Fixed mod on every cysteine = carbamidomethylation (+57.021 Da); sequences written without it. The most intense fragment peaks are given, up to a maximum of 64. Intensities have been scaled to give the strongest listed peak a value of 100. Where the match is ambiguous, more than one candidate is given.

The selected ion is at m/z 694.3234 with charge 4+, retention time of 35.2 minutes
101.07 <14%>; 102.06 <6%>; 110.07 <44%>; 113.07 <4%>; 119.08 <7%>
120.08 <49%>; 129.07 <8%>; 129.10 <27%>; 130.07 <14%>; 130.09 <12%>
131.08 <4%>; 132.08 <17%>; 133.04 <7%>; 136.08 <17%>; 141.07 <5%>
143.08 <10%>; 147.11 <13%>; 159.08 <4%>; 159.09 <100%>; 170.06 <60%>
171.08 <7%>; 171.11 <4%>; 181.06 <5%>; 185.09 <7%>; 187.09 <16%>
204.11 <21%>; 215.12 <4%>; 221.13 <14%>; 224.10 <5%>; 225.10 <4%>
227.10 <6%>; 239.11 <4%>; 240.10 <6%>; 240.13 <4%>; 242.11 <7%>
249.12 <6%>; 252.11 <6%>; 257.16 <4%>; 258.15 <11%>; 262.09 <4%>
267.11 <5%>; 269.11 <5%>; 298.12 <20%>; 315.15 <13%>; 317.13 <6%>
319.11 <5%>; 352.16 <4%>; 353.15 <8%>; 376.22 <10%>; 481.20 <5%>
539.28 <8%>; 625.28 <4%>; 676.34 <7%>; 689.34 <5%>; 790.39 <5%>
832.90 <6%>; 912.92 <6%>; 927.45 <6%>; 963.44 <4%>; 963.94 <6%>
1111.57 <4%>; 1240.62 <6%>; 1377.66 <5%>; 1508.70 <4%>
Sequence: WQQGTTFTCGVMHEALHNHYTQK
Assignment confidence: high
Not ruled out: none in contention
Elemental formula: C121H176N36O36S2
Theoretical neutral mass: 2773.2489 Da
Share of listed intensity explained: 67%
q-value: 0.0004
From protein: Immunoglobulin gamma 1 heavy chain constant region (IGHC1, Q95M34)
Location: 307-329
Protein's organism: Equus caballus
Measured neutral mass: 2773.264 Da
Matched peaks:
  147.11 y1
  376.22 y3
  539.28 y4
  676.34 y5
  790.39 y6
  927.45 y7
  1111.57 y9
  1240.62 y10
  1377.66 y11
  689.34 y11^2
  1508.70 y12
  832.90 y14^2
  912.92 y15^2
  963.44 y16^2
  315.15 b2
  129.10 y1-H2O
  130.09 y1-NH3
  257.16 y2-H2O
  258.15 y2-NH3
  298.12 b2-NH3
  131.08 internal GT-CO
  141.07 internal GT-H2O
  159.08 internal GT
  221.13 internal TF-CO
  239.11 internal HE-CO
  249.12 internal TF
  252.11 internal HN
  262.09 internal TC
  267.11 internal HE
  269.11 internal MH
  317.13 internal CGV
  319.11 internal TCG
  101.07 Imm-Q
  102.06 Imm-E
  110.07 Imm-H
  120.08 Imm-F
  133.04 Imm-C(cam)
  136.08 Imm-Y
  159.09 Imm-W
  963.94 y16^2 M+1

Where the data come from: This one is from Equus caballus. The sample: material: synovial fluid; extract: native (no depletion). The digest was prepared with trypsin. Acquired on Q Exactive.